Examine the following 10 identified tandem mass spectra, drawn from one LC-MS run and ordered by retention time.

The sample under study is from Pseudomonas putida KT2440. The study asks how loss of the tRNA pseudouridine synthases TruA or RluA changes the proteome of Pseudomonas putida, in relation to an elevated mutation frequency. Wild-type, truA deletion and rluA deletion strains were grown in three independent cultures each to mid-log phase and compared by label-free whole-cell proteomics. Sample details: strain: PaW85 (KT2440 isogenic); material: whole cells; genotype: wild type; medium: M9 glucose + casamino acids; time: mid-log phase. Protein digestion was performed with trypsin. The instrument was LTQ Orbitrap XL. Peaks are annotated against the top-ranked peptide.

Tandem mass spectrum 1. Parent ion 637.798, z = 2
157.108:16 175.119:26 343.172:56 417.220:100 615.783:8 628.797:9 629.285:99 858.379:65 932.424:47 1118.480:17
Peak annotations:
m/z 175.119: y1 +R
m/z 417.220: y3 +NQ
m/z 932.424: y8
m/z 1118.480: y10 +GE
m/z 343.172: b3 +RGE
m/z 858.379: b8
m/z 157.108: y1-18
m/z 628.797: prec-18^2
m/z 629.285: prec-17^2
Putative peptide: RGEPMTADNQR, 0.90
From protein: Carbamate kinase (arcC, Q88P54) | Location: 15-25 | Taxon: Pseudomonas putida | Neutral mass: 1273.581 Da | Residues whose order the peaks leave open: G2-E3, P4-D8, N9-Q10

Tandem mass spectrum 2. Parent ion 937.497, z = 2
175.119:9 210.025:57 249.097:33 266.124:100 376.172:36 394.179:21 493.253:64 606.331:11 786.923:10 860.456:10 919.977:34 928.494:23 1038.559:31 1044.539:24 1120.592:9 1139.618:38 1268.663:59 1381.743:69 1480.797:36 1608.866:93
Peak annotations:
m/z 175.119: y1 +R
m/z 1038.559: y10
m/z 1139.618: y11 +T
m/z 1268.663: y12 +E
m/z 1381.743: y13 +I
m/z 1480.797: y14 +V
m/z 1608.866: y15 +Q
m/z 266.124: b2 +HQ
m/z 394.179: b3 +Q
m/z 493.253: b4 +V
m/z 606.331: b5 +I
m/z 860.456: y16-17^2
m/z 249.097: b2-17
m/z 376.172: b3-18
m/z 928.494: prec-18^2
Putative peptide: HQQVIETGGLHVIASER, 0.90
From protein: Protein translocase subunit SecA (secA, Q88N69) | Location: 545-561 | Taxon: Pseudomonas putida | Neutral mass: 1872.979 Da | Residues whose order the peaks leave open: H1-Q2, G8-E16

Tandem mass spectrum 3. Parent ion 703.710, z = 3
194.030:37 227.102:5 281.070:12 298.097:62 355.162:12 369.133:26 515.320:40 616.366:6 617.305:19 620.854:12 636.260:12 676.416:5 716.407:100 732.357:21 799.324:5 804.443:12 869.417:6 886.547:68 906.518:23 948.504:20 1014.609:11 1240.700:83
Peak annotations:
m/z 676.416: y6
m/z 886.547: y8 +PI
m/z 1014.609: y9 +Q
m/z 1240.700: y11 +PE
m/z 620.854: y11^2
m/z 906.518: y16^2
m/z 298.097: b2 +C[+57.0215]H
m/z 369.133: b3 +A
m/z 732.357: b6 +IIH
m/z 869.417: b7 +H
m/z 227.102: int PE
m/z 355.162: int PEQ
Putative peptide: C[+57.0215]HAIIHHPEQPIALFVAR, 0.90
From protein: DUF1513 domain-containing protein (PP_0908, Q88PE2) | Location: 66-83 | Taxon: Pseudomonas putida | Neutral mass: 2108.108 Da | Residues whose order the peaks leave open: C1-H2, I4-H6, P8-E9, P11-I12, A13-R18
Probable second peptide in the scan: YTDQQYFSEGSTSTPSIAK [z=3] - y5 515.320, y6 616.366, b5 636.260, b6 799.324, y8 804.443, y10 948.504

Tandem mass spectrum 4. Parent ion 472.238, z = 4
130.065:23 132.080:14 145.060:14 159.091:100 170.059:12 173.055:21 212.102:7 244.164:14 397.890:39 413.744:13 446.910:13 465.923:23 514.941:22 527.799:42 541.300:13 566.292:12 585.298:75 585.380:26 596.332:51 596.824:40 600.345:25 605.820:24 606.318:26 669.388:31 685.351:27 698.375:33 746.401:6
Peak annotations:
m/z 244.164: y2 +PK
m/z 413.744: y7^2
m/z 527.799: y9^2 +ID
m/z 596.332: y10^2 +H
m/z 397.890: y10^3
m/z 446.910: y11^3 +F
m/z 698.375: y12^2 +G
m/z 465.923: y12^3
m/z 514.941: y13^3 +F
m/z 173.055: b2 +DG
m/z 145.060: a2
Putative peptide: DGGNFGFHIDNALRQPK, 0.99
From protein: PKHD-type hydroxylase PP_0862 (PP_0862, Q88PI8) | Location: 89-105 | Taxon: Pseudomonas putida | Neutral mass: 1884.923 Da | Residues whose order the peaks leave open: D1-G2, G3-N4, I9-D10, N11-Q15, P16-K17

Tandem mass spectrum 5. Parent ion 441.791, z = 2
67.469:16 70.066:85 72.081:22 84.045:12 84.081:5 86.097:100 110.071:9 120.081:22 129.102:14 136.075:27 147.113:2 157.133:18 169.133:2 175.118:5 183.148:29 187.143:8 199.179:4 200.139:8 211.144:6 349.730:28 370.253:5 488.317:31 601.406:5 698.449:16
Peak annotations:
m/z 175.118: y1 +R
m/z 488.317: y4 +TLV
m/z 601.406: y5 +I
m/z 698.449: y6 +P
m/z 349.730: y6^2
m/z 157.133: a2
m/z 183.148: int LP-28
m/z 211.144: int LP
m/z 70.066: P immonium
m/z 72.081: V immonium
m/z 86.097: L/I immonium
Putative peptide: ALPITLVR, 0.95
From protein: NAD(FAD)-utilizing dehydrogenase (PP_4765, Q88DQ8) | Location: 335-342 | Taxon: Pseudomonas putida | Neutral mass: 881.567 Da | Residues whose order the peaks leave open: A1-L2, T5-V7

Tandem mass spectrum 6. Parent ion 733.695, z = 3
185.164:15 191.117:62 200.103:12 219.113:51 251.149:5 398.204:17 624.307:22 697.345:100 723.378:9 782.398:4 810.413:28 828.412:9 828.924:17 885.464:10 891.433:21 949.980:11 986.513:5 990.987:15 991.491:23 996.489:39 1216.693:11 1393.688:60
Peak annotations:
m/z 624.307: y5
m/z 723.378: y6 +V
m/z 810.413: y7 +S
m/z 996.489: y8 +W
m/z 1393.688: y12
m/z 697.345: y12^2
m/z 782.398: y14^2 +GI
m/z 891.433: y16^2 +SM
m/z 990.987: y18^2 +AQ
m/z 219.113: b2 +AF
m/z 191.117: a2
m/z 200.103: int AQ
m/z 398.204: int PDGK
m/z 991.491: y18^2+i
Putative peptide: AFAQSMGIPDGKWSVSFQSR, 0.90
From protein: Ferrochelatase (hemH, Q88PV4) | Location: 236-255 | Taxon: Pseudomonas putida | Neutral mass: 2198.063 Da | Residues whose order the peaks leave open: A1-F2, A3-Q4, S5-M6, G7-I8, P9-K12, S16-R20

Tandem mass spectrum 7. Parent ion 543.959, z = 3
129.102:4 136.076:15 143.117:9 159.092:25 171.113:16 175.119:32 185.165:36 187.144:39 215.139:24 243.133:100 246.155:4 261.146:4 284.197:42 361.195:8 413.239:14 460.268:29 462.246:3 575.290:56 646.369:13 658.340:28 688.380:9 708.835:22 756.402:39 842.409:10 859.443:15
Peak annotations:
m/z 175.119: y1 +R
m/z 361.195: y2 +W
m/z 460.268: y3 +V
m/z 575.290: y4 +D
m/z 688.380: y5 +L
m/z 859.443: y7 +GN
m/z 658.340: b6
m/z 842.409: y7-17
m/z 413.239: int IELG
m/z 159.092: W immonium
Putative peptide: KADTIELGNLDVWR, 0.99
From protein: Oxidoreductase Rmd (rmd, Q88LX7) | Location: 188-201 | Taxon: Pseudomonas putida | Neutral mass: 1628.855 Da | Residues whose order the peaks leave open: K1-E6, G8-N9

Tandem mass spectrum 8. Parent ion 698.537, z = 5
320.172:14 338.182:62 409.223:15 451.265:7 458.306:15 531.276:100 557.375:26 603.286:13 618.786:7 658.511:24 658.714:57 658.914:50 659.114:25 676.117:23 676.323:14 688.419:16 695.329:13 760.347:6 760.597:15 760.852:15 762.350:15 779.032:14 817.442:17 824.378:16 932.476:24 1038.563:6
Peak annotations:
m/z 531.276: y5
m/z 817.442: y8 +SAK
m/z 409.223: y8^2
m/z 603.286: y11^2 +SWD
m/z 762.350: y14^2 +GNF
m/z 824.378: y22^3
m/z 658.511: y29^5
m/z 338.182: b3 +ISH
m/z 451.265: b4 +L
m/z 320.172: b3-18
m/z 658.714: y29^5+i
m/z 658.914: y29^5+2i
m/z 659.114: y29^5+3i
Putative peptide: ISHLGYSFIHGTFKDFDGNFSWDSAKPEASK, 0.90
From protein: UPF0312 protein PP_4981 (PP_4981, Q88D47) | Location: 41-71 | Taxon: Pseudomonas putida | Neutral mass: 3487.649 Da | Residues whose order the peaks leave open: I1-S2, G5-I9, H10-D17, G18-F20, S21-D23, S24-K26, P27-K31

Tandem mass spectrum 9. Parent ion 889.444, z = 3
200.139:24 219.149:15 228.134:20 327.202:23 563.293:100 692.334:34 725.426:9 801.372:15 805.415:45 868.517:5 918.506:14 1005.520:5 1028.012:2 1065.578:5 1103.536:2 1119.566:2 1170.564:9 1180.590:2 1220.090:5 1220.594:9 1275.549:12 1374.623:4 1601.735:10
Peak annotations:
m/z 563.293: y5
m/z 692.334: y6 +E
m/z 805.415: y7 +L
m/z 918.506: y8 +L
m/z 1065.578: y9 +F
m/z 1180.590: y10 +D
m/z 1170.564: y20^2
m/z 1220.090: y21^2 +V
m/z 228.134: b2 +NL
m/z 327.202: b3 +V
m/z 725.426: b6 +LER
m/z 1601.735: b14
m/z 801.372: b14^2
m/z 200.139: a2
m/z 1220.594: y21^2+i
Putative peptide: NLVLERPSTSEEMDFLLEPGSRF, 0.90
From protein: DUF924 domain-containing protein (PP_5039, Q88CZ0) | Location: 176-198 | Taxon: Pseudomonas putida | Neutral mass: 2665.310 Da | Residues whose order the peaks leave open: N1-L2, L4-R6, P7-M13, P19-F23

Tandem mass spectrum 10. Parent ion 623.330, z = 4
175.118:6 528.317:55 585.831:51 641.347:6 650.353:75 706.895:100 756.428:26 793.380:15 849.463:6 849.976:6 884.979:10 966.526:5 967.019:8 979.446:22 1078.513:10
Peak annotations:
m/z 175.118: y1 +R
m/z 528.317: y10^2
m/z 585.831: y11^2 +D
m/z 650.353: y12^2 +E
m/z 706.895: y13^2 +L
m/z 756.428: y14^2 +V
m/z 849.463: y15^2 +W
m/z 884.979: y16^2 +A
m/z 966.526: y17^2 +Y
m/z 793.380: b7
m/z 979.446: b8 +W
m/z 1078.513: b9 +V
m/z 641.347: y12-18^2
m/z 967.019: y17^2+i
Putative peptide: LSDDKYAWVLEDGAELVAALRR, 0.90
From protein: Ribonuclease D (rnd, Q88E75) | Location: 172-193 | Taxon: Pseudomonas putida | Neutral mass: 2489.291 Da | Residues whose order the peaks leave open: L1-K5, G13-R21